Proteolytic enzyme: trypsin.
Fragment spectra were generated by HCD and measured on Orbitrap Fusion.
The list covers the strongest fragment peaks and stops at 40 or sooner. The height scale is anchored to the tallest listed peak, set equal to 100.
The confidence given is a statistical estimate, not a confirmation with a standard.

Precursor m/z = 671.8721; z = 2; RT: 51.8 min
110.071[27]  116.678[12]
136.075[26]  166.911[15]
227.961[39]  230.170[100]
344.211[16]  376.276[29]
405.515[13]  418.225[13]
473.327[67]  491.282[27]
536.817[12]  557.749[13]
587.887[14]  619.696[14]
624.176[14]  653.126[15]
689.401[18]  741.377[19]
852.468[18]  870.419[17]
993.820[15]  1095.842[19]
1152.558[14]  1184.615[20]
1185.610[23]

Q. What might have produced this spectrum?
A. [TMT6plex]-NFYSEPK[TMT6plex]
Certainty: confident
Other possibilities: nothing close

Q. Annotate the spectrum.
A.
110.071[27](unknown)  116.678[12](unknown)
136.075[26](imm. Y)  166.911[15](unknown)
227.961[39](unknown)  230.170[100](cleaved tag)
344.211[16](b1)  376.276[29](y1)
405.515[13](unknown)  418.225[13](y5-NH3++)
473.327[67](y2)  491.282[27](b2)
536.817[12](unknown)  557.749[13](unknown)
587.887[14](unknown)  619.696[14](unknown)
624.176[14](unknown)  653.126[15](unknown)
689.401[18](y4)  741.377[19](b4)
852.468[18](y5)  870.419[17](b5)
993.820[15](unknown)  1095.842[19](unknown)
1152.558[14](unknown)  1184.615[20](unknown)
1185.610[23](unknown)

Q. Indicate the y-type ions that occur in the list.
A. y1, y2, y4 and y5.

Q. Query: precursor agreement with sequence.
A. Error -2.8 ppm vs. calculated m/z 671.8740.

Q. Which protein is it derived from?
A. Bleomycin hydrolase (Dmel\CG1440, X2JEJ0), residues 114 to 120.

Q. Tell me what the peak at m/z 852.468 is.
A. The ion at m/z 852.468 is y5, corresponding to the last 5 residues (YSEPK), charge 1+.